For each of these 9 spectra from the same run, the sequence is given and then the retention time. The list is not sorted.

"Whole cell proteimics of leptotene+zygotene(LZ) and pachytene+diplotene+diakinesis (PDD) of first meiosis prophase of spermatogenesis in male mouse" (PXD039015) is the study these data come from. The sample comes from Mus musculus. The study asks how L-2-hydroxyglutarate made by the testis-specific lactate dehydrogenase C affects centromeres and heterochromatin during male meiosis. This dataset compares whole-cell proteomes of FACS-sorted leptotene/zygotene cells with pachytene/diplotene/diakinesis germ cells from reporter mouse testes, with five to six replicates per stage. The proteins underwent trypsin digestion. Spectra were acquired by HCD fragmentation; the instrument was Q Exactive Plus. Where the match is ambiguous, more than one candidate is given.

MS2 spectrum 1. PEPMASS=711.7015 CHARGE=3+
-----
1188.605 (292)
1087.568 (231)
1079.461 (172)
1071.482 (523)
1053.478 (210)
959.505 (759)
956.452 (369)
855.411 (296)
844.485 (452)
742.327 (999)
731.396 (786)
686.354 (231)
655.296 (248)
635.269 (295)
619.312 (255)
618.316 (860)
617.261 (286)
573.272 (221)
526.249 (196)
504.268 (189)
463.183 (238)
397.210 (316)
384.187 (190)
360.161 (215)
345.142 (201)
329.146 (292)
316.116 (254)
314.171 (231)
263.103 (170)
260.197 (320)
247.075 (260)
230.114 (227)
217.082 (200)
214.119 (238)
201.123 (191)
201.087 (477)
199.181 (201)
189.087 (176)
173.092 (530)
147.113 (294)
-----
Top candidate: GGVDMLLSTATQDLINDELK
Estimated confidence: confident
Peaks accounted for:
-----
1188.605 (292) <y10>
1087.568 (231) <y9>
1079.461 (172) <none>
1071.482 (523) <none>
1053.478 (210) <none>
959.505 (759) <y8>
956.452 (369) <none>
855.411 (296) <none>
844.485 (452) <y7>
742.327 (999) <none>
731.396 (786) <y6>
686.354 (231) <b7>
655.296 (248) <none>
635.269 (295) <none>
619.312 (255) <none>
618.316 (860) <y5>
617.261 (286) <none>
573.272 (221) <b6>
526.249 (196) <none>
504.268 (189) <y4>
463.183 (238) <none>
397.210 (316) <none>
384.187 (190) <none>
360.161 (215) <internal DML>
345.142 (201) <internal TQD>
329.146 (292) <b4>
316.116 (254) <none>
314.171 (231) <none>
263.103 (170) <none>
260.197 (320) <y2>
247.075 (260) <none>
230.114 (227) <none>
217.082 (200) <none>
214.119 (238) <b3>
201.123 (191) <none>
201.087 (477) <none>
199.181 (201) <none>
189.087 (176) <none>
173.092 (530) <none>
147.113 (294) <y1>
-----
Probable co-eluting peptide: TAFDEAIAELDTLSEESYK (3+, m/z 711.34): b2 173.092, y3 397.210, y4 526.249, b6 635.269, y5 655.296, y6 742.327, y7 855.411, y9 1071.482
Retention time: 145.4 min

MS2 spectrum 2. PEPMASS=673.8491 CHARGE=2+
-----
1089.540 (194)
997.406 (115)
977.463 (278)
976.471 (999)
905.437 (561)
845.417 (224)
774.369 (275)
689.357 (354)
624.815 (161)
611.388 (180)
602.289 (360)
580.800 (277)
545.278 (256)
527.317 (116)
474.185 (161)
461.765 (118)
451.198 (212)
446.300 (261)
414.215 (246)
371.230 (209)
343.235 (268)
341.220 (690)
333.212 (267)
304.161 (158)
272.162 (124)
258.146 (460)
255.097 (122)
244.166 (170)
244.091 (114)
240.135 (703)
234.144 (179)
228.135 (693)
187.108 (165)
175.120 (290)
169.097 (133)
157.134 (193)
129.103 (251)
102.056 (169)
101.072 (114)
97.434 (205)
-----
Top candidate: VSAIASEGKAEER
Estimated confidence: confident
Peaks accounted for:
-----
1089.540 (194) <none>
997.406 (115) <none>
977.463 (278) <none>
976.471 (999) <y9>
905.437 (561) <y8>
845.417 (224) <none>
774.369 (275) <none>
689.357 (354) <y6>
624.815 (161) <none>
611.388 (180) <none>
602.289 (360) <none>
580.800 (277) <y11^2>
545.278 (256) <y10^2>
527.317 (116) <none>
474.185 (161) <none>
461.765 (118) <none>
451.198 (212) <none>
446.300 (261) <none>
414.215 (246) <none>
371.230 (209) <b4>
343.235 (268) <a4>
341.220 (690) <none>
333.212 (267) <none>
304.161 (158) <y2>
272.162 (124) <internal SAI>
258.146 (460) <b3>
255.097 (122) <none>
244.166 (170) <none>
244.091 (114) <none>
240.135 (703) <b3-18>
234.144 (179) <none>
228.135 (693) <none>
187.108 (165) <b2>
175.120 (290) <y1>
169.097 (133) <b2-18>
157.134 (193) <none>
129.103 (251) <none>
102.056 (169) <immonium E>
101.072 (114) <none>
97.434 (205) <none>
-----
Retention time: 54.1 min

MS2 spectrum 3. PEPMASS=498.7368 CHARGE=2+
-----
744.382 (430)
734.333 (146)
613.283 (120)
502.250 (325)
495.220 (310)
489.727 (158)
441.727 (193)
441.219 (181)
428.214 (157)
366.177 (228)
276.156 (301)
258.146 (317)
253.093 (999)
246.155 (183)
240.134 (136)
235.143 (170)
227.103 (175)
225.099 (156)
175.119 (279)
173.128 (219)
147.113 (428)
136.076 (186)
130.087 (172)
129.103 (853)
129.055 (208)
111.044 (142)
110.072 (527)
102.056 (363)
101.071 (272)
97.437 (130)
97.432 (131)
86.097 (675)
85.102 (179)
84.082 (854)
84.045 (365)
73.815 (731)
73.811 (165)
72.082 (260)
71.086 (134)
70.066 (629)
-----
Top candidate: DHLEPEEK
Estimated confidence: confident
Peaks accounted for:
-----
744.382 (430) <y6>
734.333 (146) <none>
613.283 (120) <y5-18>
502.250 (325) <y4>
495.220 (310) <b4>
489.727 (158) <precursor-18^2>
441.727 (193) <none>
441.219 (181) <y7^2>
428.214 (157) <none>
366.177 (228) <b3>
276.156 (301) <y2>
258.146 (317) <y2-18>
253.093 (999) <b2>
246.155 (183) <none>
240.134 (136) <none>
235.143 (170) <none>
227.103 (175) <internal EP>
225.099 (156) <a2>
175.119 (279) <none>
173.128 (219) <none>
147.113 (428) <y1>
136.076 (186) <none>
130.087 (172) <y1-17>
129.103 (853) <y1-18>
129.055 (208) <none>
111.044 (142) <none>
110.072 (527) <immonium H>
102.056 (363) <immonium E>
101.071 (272) <none>
97.437 (130) <none>
97.432 (131) <none>
86.097 (675) <immonium L/I>
85.102 (179) <none>
84.082 (854) <immonium K-17>
84.045 (365) <immonium E-18>
73.815 (731) <none>
73.811 (165) <none>
72.082 (260) <none>
71.086 (134) <none>
70.066 (629) <immonium P>
-----
Retention time: 48.3 min

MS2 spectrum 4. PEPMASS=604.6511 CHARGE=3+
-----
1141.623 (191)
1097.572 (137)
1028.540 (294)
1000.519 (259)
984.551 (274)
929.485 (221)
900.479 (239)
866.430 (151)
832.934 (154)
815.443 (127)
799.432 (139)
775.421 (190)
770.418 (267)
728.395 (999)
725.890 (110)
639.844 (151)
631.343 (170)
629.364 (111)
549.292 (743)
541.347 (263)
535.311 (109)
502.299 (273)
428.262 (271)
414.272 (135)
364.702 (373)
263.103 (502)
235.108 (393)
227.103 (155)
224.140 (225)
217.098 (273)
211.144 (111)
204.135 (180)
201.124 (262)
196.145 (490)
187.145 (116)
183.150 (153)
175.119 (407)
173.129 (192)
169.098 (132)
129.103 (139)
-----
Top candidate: FDVATHLQTAPELVDR
Estimated confidence: confident
Peaks accounted for:
-----
1141.623 (191) <y10>
1097.572 (137) <none>
1028.540 (294) <y9>
1000.519 (259) <none>
984.551 (274) <none>
929.485 (221) <none>
900.479 (239) <y8>
866.430 (151) <none>
832.934 (154) <y15^2>
815.443 (127) <none>
799.432 (139) <y7>
775.421 (190) <y14^2>
770.418 (267) <none>
728.395 (999) <y6>
725.890 (110) <y13^2>
639.844 (151) <y11^2>
631.343 (170) <y5>
629.364 (111) <none>
549.292 (743) <none>
541.347 (263) <none>
535.311 (109) <none>
502.299 (273) <y4>
428.262 (271) <none>
414.272 (135) <none>
364.702 (373) <y6^2>
263.103 (502) <b2>
235.108 (393) <a2>
227.103 (155) <internal PE>
224.140 (225) <none>
217.098 (273) <none>
211.144 (111) <none>
204.135 (180) <none>
201.124 (262) <none>
196.145 (490) <none>
187.145 (116) <none>
183.150 (153) <none>
175.119 (407) <y1>
173.129 (192) <none>
169.098 (132) <internal AP>
129.103 (139) <none>
-----
Retention time: 100.7 min

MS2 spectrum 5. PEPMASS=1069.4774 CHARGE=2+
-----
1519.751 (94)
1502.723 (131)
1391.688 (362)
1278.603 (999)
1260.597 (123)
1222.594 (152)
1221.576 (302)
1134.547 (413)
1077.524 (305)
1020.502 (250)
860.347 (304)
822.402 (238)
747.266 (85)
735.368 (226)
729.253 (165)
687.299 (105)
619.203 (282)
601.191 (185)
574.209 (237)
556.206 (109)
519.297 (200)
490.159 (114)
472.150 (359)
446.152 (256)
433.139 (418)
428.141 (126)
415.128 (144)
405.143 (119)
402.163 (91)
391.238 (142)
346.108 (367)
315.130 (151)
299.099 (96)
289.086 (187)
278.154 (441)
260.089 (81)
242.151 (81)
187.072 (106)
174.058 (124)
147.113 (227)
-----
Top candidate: [Acetyl]-MDGSGEQLGSGGPTSSEQIMK
Estimated confidence: confident
Peaks accounted for:
-----
1519.751 (94) <y15>
1502.723 (131) <y15-17>
1391.688 (362) <y14>
1278.603 (999) <y13>
1260.597 (123) <y13-18>
1222.594 (152) <none>
1221.576 (302) <y12>
1134.547 (413) <y11>
1077.524 (305) <y10>
1020.502 (250) <y9>
860.347 (304) <b8>
822.402 (238) <y7>
747.266 (85) <b7>
735.368 (226) <y6>
729.253 (165) <b7-18>
687.299 (105) <none>
619.203 (282) <b6>
601.191 (185) <b6-18>
574.209 (237) <none>
556.206 (109) <none>
519.297 (200) <y4>
490.159 (114) <b5>
472.150 (359) <b5-18>
446.152 (256) <none>
433.139 (418) <b4>
428.141 (126) <none>
415.128 (144) <b4-18>
405.143 (119) <a4>
402.163 (91) <internal SGEQ>
391.238 (142) <y3>
346.108 (367) <b3>
315.130 (151) <internal GEQ>
299.099 (96) <none>
289.086 (187) <b2>
278.154 (441) <y2>
260.089 (81) <internal DGS>
242.151 (81) <internal QL>
187.072 (106) <internal GE>
174.058 (124) <b1>
147.113 (227) <y1>
-----
Retention time: 106.4 min

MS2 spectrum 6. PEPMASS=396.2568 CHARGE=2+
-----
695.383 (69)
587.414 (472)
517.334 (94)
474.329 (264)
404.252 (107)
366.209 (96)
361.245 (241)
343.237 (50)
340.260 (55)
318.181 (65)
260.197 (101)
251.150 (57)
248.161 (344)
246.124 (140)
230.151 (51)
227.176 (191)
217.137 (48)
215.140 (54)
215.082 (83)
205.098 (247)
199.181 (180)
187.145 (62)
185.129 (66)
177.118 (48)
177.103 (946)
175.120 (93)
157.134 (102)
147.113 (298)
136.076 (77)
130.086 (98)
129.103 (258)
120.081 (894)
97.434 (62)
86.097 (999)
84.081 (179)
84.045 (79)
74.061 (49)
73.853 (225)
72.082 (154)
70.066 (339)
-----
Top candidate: GFLLLTK
Estimated confidence: fairly confident
Peaks accounted for:
-----
695.383 (69) <none>
587.414 (472) <y5>
517.334 (94) <none>
474.329 (264) <y4>
404.252 (107) <none>
366.209 (96) <none>
361.245 (241) <y3>
343.237 (50) <y3-18>
340.260 (55) <internal LLL>
318.181 (65) <b3>
260.197 (101) <none>
251.150 (57) <none>
248.161 (344) <y2>
246.124 (140) <none>
230.151 (51) <y2-18>
227.176 (191) <internal LL>
217.137 (48) <none>
215.140 (54) <internal LT>
215.082 (83) <none>
205.098 (247) <b2>
199.181 (180) <internal LL-28>
187.145 (62) <internal LT-28>
185.129 (66) <none>
177.118 (48) <none>
177.103 (946) <a2>
175.120 (93) <none>
157.134 (102) <none>
147.113 (298) <y1>
136.076 (77) <none>
130.086 (98) <y1-17>
129.103 (258) <y1-18>
120.081 (894) <immonium F>
97.434 (62) <none>
86.097 (999) <immonium L/I>
84.081 (179) <immonium K-17>
84.045 (79) <none>
74.061 (49) <immonium T>
73.853 (225) <none>
72.082 (154) <none>
70.066 (339) <none>
-----
Retention time: 104.0 min

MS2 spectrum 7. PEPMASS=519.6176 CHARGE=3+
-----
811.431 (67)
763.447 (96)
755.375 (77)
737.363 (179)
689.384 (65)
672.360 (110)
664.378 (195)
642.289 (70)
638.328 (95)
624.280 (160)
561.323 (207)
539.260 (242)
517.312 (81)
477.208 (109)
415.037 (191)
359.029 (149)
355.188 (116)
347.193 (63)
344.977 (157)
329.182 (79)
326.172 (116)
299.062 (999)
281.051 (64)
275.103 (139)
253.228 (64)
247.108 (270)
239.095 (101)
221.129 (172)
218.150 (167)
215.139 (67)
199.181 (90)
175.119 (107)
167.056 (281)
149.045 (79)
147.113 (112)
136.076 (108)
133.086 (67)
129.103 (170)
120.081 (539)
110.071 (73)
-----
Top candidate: EDIHFILQTLEAK
Estimated confidence: confident
Peaks accounted for:
-----
811.431 (67) <none>
763.447 (96) <none>
755.375 (77) <b6>
737.363 (179) <b6-18>
689.384 (65) <y6>
672.360 (110) <y6-17>
664.378 (195) <none>
642.289 (70) <b5>
638.328 (95) <none>
624.280 (160) <b5-18>
561.323 (207) <y5>
539.260 (242) <none>
517.312 (81) <none>
477.208 (109) <b4-18>
415.037 (191) <none>
359.029 (149) <none>
355.188 (116) <none>
347.193 (63) <y3>
344.977 (157) <none>
329.182 (79) <y3-18>
326.172 (116) <none>
299.062 (999) <none>
281.051 (64) <none>
275.103 (139) <none>
253.228 (64) <none>
247.108 (270) <none>
239.095 (101) <none>
221.129 (172) <none>
218.150 (167) <y2>
215.139 (67) <none>
199.181 (90) <none>
175.119 (107) <none>
167.056 (281) <none>
149.045 (79) <none>
147.113 (112) <y1>
136.076 (108) <none>
133.086 (67) <none>
129.103 (170) <y1-18>
120.081 (539) <immonium F>
110.071 (73) <immonium H>
-----
Retention time: 119.6 min

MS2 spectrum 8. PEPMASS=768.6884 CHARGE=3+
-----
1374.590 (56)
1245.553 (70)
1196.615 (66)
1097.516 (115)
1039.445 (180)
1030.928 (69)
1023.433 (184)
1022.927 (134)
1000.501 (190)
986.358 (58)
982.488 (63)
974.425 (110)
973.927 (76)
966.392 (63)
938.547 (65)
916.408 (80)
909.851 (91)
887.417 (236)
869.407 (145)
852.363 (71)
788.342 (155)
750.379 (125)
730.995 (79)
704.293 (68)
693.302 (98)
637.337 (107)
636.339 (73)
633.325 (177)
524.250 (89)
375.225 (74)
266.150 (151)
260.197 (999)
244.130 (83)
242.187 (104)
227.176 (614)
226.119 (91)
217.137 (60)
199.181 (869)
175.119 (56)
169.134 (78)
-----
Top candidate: ILMDKDDVEDENHNNFDIK
Estimated confidence: confident
Peaks accounted for:
-----
1374.590 (56) <y11>
1245.553 (70) <y10>
1196.615 (66) <none>
1097.516 (115) <none>
1039.445 (180) <y17^2>
1030.928 (69) <y17-17^2>
1023.433 (184) <b17^2 iso1>
1022.927 (134) <b17^2>
1000.501 (190) <none>
986.358 (58) <none>
982.488 (63) <none>
974.425 (110) <y16^2 iso1>
973.927 (76) <y16^2>
966.392 (63) <none>
938.547 (65) <none>
916.408 (80) <y15^2>
909.851 (91) <none>
887.417 (236) <none>
869.407 (145) <none>
852.363 (71) <y14^2>
788.342 (155) <none>
750.379 (125) <y6>
730.995 (79) <y18^3>
704.293 (68) <none>
693.302 (98) <y17^3>
637.337 (107) <none>
636.339 (73) <y5>
633.325 (177) <none>
524.250 (89) <none>
375.225 (74) <y3>
266.150 (151) <none>
260.197 (999) <y2>
244.130 (83) <internal DK>
242.187 (104) <y2-18>
227.176 (614) <b2>
226.119 (91) <none>
217.137 (60) <none>
199.181 (869) <a2>
175.119 (56) <none>
169.134 (78) <none>
-----
Retention time: 88.9 min

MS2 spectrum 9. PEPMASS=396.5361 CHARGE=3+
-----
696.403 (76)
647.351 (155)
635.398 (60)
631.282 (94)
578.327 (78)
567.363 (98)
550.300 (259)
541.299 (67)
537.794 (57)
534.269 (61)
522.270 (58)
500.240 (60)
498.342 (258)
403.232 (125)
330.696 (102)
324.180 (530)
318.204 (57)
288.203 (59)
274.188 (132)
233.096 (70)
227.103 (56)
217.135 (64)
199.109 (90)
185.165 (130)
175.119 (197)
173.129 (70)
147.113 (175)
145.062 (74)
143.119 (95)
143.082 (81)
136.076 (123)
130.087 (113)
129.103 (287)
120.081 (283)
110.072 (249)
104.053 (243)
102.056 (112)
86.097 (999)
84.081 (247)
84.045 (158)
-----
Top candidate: MEYEHPIIR
Estimated confidence: confident
Peaks accounted for:
-----
696.403 (76) <none>
647.351 (155) <none>
635.398 (60) <y5>
631.282 (94) <none>
578.327 (78) <none>
567.363 (98) <none>
550.300 (259) <none>
541.299 (67) <none>
537.794 (57) <none>
534.269 (61) <none>
522.270 (58) <none>
500.240 (60) <none>
498.342 (258) <y4>
403.232 (125) <none>
330.696 (102) <none>
324.180 (530) <none>
318.204 (57) <y5^2>
288.203 (59) <y2>
274.188 (132) <none>
233.096 (70) <a2>
227.103 (56) <none>
217.135 (64) <none>
199.109 (90) <none>
185.165 (130) <none>
175.119 (197) <y1>
173.129 (70) <none>
147.113 (175) <none>
145.062 (74) <none>
143.119 (95) <none>
143.082 (81) <none>
136.076 (123) <immonium Y>
130.087 (113) <none>
129.103 (287) <none>
120.081 (283) <none>
110.072 (249) <immonium H>
104.053 (243) <immonium M>
102.056 (112) <immonium E>
86.097 (999) <immonium L/I>
84.081 (247) <none>
84.045 (158) <immonium E-18>
-----
Retention time: 74.7 min